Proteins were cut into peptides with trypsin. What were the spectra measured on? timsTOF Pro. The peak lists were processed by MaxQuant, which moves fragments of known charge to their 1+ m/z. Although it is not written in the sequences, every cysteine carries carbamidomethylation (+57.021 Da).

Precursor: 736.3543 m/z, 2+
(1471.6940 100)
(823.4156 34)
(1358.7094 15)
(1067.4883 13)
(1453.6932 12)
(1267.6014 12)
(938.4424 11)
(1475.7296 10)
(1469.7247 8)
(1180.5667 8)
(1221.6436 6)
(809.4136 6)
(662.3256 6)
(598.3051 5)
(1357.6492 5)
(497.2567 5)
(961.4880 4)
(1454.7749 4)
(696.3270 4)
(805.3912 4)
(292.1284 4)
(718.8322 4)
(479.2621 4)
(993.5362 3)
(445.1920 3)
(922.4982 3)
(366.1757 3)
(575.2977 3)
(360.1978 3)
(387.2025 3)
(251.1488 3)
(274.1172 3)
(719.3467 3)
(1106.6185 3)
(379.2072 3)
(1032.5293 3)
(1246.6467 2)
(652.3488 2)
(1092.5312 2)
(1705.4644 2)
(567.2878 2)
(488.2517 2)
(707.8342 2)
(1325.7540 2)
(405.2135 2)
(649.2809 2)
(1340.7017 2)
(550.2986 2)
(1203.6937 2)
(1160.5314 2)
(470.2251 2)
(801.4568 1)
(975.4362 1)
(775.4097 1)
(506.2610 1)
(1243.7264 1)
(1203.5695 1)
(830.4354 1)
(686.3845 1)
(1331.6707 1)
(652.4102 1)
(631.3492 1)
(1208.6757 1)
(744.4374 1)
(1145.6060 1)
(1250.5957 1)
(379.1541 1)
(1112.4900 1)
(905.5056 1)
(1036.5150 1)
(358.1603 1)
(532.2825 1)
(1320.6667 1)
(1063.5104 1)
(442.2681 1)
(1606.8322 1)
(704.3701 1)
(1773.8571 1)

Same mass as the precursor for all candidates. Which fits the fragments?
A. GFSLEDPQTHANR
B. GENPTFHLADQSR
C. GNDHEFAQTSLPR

GFSLEDPQTHANR, candidate A. b and y ion matches: 14 for A, 1 for B and 1 for C.

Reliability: 0.99
Marked peaks: [(360.1978, "y3"), (497.2567, "y4"), (598.3051, "y5"), (823.4156, "y7"), (938.4424, "y8"), (1067.4883, "y9"), (1180.5667, "y10"), (1267.6014, "y11"), (707.8342, "y12^2"), (292.1284, "b3"), (405.2135, "b4"), (649.2809, "b6"), (975.4362, "b9"), (1112.4900, "b10"), (274.1172, "b3-H2O"), (387.2025, "b4-H2O"), (1471.6940, "precursor"), (358.1603, "internal LED"), (445.1920, "internal SLED")]